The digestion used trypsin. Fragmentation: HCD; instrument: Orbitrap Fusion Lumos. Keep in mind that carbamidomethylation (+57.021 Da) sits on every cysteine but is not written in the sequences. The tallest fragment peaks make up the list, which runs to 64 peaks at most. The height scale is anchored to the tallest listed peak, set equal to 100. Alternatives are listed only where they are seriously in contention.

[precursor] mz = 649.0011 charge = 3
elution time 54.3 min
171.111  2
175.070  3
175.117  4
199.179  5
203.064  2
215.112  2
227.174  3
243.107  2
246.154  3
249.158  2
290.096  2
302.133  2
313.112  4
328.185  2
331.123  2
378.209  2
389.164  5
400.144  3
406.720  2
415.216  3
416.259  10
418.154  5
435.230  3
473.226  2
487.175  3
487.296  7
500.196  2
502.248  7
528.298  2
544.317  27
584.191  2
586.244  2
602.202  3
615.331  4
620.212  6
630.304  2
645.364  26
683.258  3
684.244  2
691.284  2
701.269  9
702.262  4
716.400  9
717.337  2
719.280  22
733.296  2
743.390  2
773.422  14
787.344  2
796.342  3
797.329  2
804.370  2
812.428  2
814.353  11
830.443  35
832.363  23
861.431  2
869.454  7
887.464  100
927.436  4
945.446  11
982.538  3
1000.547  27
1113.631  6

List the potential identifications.
DSQSSDVIIIGGGATGAGIAR
Estimated confidence: firm
Could also be: n/a

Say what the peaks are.
171.111 internal-IG
175.070 a(2)+
175.117 y(1)+
199.179 internal-II-CO
203.064 b(2)+
227.174 internal-II
243.107 internal-GGGA
246.154 y(2)+
290.096 internal-SSD
302.133 internal-SDV
313.112 b(3)-H2O+
328.185 internal-DVI
331.123 b(3)+
378.209 y(9)-H2O++
389.164 internal-SSDV
400.144 b(4)-H2O+
406.720 y(10)-H2O++
415.216 internal-SDVI
416.259 y(4)+
418.154 b(4)+
435.230 y(11)-H2O++
487.175 b(5)-H2O+
487.296 y(5)+
544.317 y(6)+
602.202 b(6)-H2O+
620.212 b(6)+
645.364 y(7)+
691.284 a(7)+
701.269 b(7)-H2O+
716.400 y(8)+
719.280 b(7)+
773.422 y(9)+
804.370 a(8)+
812.428 y(10)-H2O+
814.353 b(8)-H2O+
830.443 y(10)+
832.363 b(8)+
869.454 y(11)-H2O+
887.464 y(11)+
927.436 b(9)-H2O+
945.446 b(9)+
982.538 y(12)-H2O+
1000.547 y(12)+
1113.631 y(13)+

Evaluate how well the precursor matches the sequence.
Error in ppm: -5.0 (calculated m/z 649.0044).

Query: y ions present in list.
y1, y2, y4, y5, y6, y7, y8, y9, y10, y11, y12 and y13.

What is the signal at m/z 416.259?
Peak at m/z 416.259, assigned y(4)+: the last 4 residues (GIAR), charge 1+.

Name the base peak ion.
Ion: y(11)+. m/z: 887.464. Corresponds to the last 11 residues (GGGATGAGIAR), charge 1+.